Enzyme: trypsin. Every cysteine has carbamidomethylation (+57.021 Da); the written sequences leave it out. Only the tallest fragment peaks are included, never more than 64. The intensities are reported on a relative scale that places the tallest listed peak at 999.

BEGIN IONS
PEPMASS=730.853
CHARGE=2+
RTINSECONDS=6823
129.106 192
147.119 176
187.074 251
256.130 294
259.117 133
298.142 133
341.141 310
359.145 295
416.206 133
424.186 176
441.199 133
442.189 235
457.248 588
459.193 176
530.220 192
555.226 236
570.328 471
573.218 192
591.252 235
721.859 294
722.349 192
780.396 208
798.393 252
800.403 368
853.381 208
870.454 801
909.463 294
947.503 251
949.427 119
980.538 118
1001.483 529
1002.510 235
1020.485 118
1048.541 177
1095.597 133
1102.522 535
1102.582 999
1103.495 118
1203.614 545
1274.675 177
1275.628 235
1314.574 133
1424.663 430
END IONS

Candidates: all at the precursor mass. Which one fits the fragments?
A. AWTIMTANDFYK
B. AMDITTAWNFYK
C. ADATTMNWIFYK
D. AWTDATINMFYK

Candidate C: ADATTMNWIFYK. Matched b and y fragment ions: 3 for A, 2 for B, 8 for C and 3 for D.

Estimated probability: 90%
Matched peaks: y3 (457.248), y4 (570.328), y6 (870.454), y7 (1001.483), y8 (1102.522), b2 (187.074), b6 (591.252), b11 (1314.574), b4-H2O (341.141), b5-H2O (442.189)